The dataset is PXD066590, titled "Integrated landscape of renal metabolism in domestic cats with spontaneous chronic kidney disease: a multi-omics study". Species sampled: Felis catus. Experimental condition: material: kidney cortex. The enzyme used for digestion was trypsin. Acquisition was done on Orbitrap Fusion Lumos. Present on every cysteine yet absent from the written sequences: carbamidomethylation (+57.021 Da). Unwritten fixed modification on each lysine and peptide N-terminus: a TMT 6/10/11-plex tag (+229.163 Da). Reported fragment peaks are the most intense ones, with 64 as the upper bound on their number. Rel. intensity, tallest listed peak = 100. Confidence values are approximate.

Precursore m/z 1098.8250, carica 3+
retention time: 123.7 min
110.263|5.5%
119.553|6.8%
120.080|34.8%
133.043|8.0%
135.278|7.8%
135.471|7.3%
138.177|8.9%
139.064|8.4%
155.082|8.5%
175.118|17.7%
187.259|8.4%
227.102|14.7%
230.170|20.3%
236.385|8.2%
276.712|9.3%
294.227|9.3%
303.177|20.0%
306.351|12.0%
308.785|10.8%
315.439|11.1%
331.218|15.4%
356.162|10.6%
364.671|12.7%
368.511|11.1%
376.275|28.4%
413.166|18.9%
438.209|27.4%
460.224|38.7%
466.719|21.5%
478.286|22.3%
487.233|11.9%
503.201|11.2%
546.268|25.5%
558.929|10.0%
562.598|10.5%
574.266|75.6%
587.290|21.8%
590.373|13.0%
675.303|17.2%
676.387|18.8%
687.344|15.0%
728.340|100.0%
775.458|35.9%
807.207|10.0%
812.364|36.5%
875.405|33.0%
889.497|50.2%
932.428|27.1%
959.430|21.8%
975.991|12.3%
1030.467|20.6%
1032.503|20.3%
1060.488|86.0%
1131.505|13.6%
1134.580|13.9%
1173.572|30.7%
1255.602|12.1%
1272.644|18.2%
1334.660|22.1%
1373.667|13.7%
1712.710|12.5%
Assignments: 120.080 is Imm-F | 133.043 is Imm-C(cam) | 155.082 is internal PG | 175.118 is y1+ | 227.102 is internal PE | 230.170 is intact tag | 303.177 is y2+ | 413.166 is internal PEAD | 460.224 is b2+ | 574.266 is b3+ | 675.303 is y5+ | 728.340 is b5+ | 812.364 is y6+ | 875.405 is b6+ | 932.428 is b7+ | 959.430 is y7+ | 1030.467 is y8+ | 1060.488 is b8+ | 1131.505 is y9+ | 1173.572 is b9+ | 1255.602 is b10-NH3+ | 1272.644 is b10+
Interpretation: DDNPGFGQLVTPEADAM[+15.9949]CTAFHENEQR
Match confidence: 0.99
Alternative assignments: none in contention
Modified residues: oxidation on M17
Elemental formula: C135[13C]4H209N38[15N]O50S2
Calculated monoisotopic mass: 3293.4556 Da
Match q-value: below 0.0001
Source protein: Albumin (ALB, P49064)